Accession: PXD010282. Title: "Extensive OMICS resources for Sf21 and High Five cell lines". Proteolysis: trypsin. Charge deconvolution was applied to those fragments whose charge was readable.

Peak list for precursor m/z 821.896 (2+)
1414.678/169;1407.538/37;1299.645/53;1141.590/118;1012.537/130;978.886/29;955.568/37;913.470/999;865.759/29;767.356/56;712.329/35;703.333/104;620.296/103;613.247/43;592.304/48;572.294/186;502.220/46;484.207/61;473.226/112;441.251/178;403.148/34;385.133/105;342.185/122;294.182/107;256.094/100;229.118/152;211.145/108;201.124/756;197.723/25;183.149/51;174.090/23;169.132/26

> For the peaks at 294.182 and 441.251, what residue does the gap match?
The peaks are 147.069 apart, matching phenylalanine (F) with residue mass 147.068.

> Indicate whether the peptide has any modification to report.
Yes, the following: deamidation on Q6.

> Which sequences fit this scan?
  DIDGTQ(+0.98)VPIMMFFK (firm, 99%)

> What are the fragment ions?
183.15  PI-CO internal
201.12  a2
211.15  PI internal
229.12  b2
294.18  y2
342.19  PIM internal
403.15  DGTQ(+0.98) internal
441.25  y3
473.23  PIMM internal
484.21  b5-H2O
502.22  b5
572.29  y4
613.25  b6-H2O
620.30  PIMMF internal
703.33  y5
913.47  y7
1012.54  y8
1141.59  y9
1299.65  y11
1414.68  y12